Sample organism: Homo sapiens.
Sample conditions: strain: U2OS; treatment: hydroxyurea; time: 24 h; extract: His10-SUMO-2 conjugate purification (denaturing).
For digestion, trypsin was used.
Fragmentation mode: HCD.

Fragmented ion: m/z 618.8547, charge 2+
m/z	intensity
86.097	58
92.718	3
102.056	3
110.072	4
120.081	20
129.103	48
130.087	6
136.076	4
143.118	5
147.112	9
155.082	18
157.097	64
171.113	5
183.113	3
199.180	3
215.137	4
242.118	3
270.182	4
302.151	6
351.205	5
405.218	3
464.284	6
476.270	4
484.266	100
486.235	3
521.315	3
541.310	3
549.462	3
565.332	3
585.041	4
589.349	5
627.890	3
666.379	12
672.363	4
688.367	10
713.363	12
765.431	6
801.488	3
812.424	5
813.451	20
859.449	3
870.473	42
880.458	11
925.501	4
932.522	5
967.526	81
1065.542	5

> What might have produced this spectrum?
[Carbamyl]-LLPGFTTLGFK 99%

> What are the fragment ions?
86.097	imm(L/I)
120.081	imm(F)
129.103	a(1)
130.087	y(1)-NH3
143.118	int. LG-CO
147.112	y(1)
155.082	int. PG
157.097	b(1)
171.113	int. LG
215.137	int. TL
270.182	b(2)
302.151	int. PGF
351.205	y(3)
464.284	y(4)
484.266	y(9)^2
565.332	y(5)
666.379	y(6)
672.363	b(6)
813.451	y(7)
870.473	y(8)
925.501	b(9)-H2O
967.526	y(9)

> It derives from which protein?
Bromodomain-containing protein 9 (BRD9, Q9H8M2), residues 363 to 373.